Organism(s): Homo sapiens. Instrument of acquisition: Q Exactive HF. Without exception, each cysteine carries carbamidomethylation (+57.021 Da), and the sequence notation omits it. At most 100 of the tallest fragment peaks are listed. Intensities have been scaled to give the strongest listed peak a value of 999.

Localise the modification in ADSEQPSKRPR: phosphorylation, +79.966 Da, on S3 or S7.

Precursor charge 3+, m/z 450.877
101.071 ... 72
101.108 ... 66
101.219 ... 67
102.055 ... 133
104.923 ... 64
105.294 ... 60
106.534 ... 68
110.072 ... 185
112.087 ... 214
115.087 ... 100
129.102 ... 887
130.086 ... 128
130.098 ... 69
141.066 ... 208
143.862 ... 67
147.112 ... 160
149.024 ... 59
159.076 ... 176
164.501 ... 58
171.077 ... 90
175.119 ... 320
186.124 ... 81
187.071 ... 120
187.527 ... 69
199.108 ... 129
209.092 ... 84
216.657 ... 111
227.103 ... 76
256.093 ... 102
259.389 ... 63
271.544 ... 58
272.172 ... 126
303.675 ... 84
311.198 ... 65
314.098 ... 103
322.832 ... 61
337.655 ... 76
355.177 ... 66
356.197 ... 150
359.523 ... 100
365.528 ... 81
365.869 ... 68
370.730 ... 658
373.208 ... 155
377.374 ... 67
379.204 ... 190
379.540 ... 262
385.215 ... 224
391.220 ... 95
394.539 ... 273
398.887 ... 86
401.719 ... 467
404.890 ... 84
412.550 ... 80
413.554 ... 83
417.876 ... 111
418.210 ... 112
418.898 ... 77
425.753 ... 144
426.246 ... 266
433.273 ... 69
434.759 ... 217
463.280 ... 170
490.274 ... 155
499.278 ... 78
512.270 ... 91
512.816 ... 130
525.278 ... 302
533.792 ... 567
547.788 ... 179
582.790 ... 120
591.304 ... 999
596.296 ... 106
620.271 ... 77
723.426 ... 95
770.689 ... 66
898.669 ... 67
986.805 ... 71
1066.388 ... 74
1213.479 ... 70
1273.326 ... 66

Checked against y6^2 at 370.730, y7^2 at 434.759 and y8^2 at 499.278: S3 fits, no fit for S7. With the modification at S3, the peptide reads ADS[Phospho]EQPSKRPR.

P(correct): 99%
What each peak is:
  101.071 imm. Q
  101.108 imm. K
  102.055 imm. E
  112.087 imm. R-NH3
  159.076 a2
  175.119 y1
  187.071 b2
  256.093 b3-H3PO4
  272.172 y2
  370.730 y6^2
  425.753 y7-H2O^2
  426.246 y7-NH3^2
  434.759 y7^2
  490.274 y8-H2O^2
  499.278 y8^2
  533.792 y9-H3PO4^2
  591.304 y10-H3PO4^2
  723.426 y6-NH3